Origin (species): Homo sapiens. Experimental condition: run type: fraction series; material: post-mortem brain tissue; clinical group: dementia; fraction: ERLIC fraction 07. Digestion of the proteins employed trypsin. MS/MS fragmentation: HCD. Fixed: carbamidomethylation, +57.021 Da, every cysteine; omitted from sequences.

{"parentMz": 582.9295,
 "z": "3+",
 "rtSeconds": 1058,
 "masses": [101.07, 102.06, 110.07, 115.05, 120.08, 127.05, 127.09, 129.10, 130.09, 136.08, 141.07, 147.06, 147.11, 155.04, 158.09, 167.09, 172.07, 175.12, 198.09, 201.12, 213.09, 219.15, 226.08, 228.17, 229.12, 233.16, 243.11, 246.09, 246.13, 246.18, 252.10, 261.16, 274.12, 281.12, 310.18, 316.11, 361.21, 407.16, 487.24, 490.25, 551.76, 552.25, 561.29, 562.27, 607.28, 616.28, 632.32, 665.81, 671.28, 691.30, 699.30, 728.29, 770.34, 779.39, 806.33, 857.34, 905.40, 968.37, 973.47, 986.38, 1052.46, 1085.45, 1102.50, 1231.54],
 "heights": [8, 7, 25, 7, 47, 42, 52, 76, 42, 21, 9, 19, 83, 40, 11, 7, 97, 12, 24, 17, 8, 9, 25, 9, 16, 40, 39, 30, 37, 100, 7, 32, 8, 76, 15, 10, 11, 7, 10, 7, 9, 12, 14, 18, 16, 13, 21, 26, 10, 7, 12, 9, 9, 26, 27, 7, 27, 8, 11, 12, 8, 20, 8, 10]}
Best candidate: [Carbamyl]-GNAMVEEGHFAAEDVK
Match confidence: 98%
Calculated mass: 1745.7679 Da
Intensity explained: 39%
Neutral mass: 1745.767 Da
Residues whose order the peaks leave open: G1-M4, G8-H9
Fragment matches: 102.06 is immonium E, 110.07 is immonium H, 120.08 is immonium F, 129.10 is y1-H2O, 130.09 is y1-NH3, 147.11 is y1, 228.17 is y2-H2O, 246.18 is y2, 316.11 is int EEG, 361.21 is y3, 487.24 is y9^2, 490.25 is y4, 551.76 is y10^2, 561.29 is y5, 607.28 is y11-H2O^2, 616.28 is y11^2, 632.32 is y6, 665.81 is y12^2, 779.39 is y7, 973.47 is y9, 1102.50 is y10, 1231.54 is y11